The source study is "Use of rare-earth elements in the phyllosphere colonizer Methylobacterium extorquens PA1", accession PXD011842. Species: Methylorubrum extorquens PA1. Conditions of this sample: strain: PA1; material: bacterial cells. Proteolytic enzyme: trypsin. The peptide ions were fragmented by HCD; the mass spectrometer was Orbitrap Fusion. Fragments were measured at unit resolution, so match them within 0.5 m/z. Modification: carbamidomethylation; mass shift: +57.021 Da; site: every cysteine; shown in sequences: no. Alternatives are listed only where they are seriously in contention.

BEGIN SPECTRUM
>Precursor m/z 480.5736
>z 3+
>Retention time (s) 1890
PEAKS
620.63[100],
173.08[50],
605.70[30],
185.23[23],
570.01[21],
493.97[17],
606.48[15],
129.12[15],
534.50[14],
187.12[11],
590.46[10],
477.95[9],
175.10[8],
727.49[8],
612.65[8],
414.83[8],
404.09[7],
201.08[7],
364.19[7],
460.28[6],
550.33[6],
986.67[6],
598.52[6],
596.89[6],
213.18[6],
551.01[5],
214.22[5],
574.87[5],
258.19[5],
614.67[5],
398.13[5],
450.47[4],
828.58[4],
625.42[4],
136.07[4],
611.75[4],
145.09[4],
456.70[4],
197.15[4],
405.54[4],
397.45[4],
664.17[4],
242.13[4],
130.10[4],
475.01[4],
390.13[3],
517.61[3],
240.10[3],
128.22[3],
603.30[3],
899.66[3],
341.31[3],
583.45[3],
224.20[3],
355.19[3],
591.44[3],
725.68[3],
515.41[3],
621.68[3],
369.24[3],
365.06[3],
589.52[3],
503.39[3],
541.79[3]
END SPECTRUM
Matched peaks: y10 2+ = 620.63, a2 = 173.08, y9 2+ = 570.01, y3 = 493.97, y8 2+ = 534.50, b4 2+ = 187.12, y7 2+ = 477.95, y1 = 175.10, b2 = 201.08, Y immonium = 136.07, b4-H2O = 355.19
Best hit: SITALCGNEYRR 99%
Calculated mass: 1438.6987 Da | Precursor mass error: +0.2 ppm | Explained intensity: 45% | Backbone bonds with an ion: 6 of 11 | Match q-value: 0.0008 | Protein match: Peptidyl-tRNA hydrolase (pth, A9W5L3) | Location: 116-127 | Taxon: Methylorubrum extorquens | Measured neutral mass: 1438.699 Da | Residues whose order the peaks leave open: S1-I2, C6-E9, Y10-R11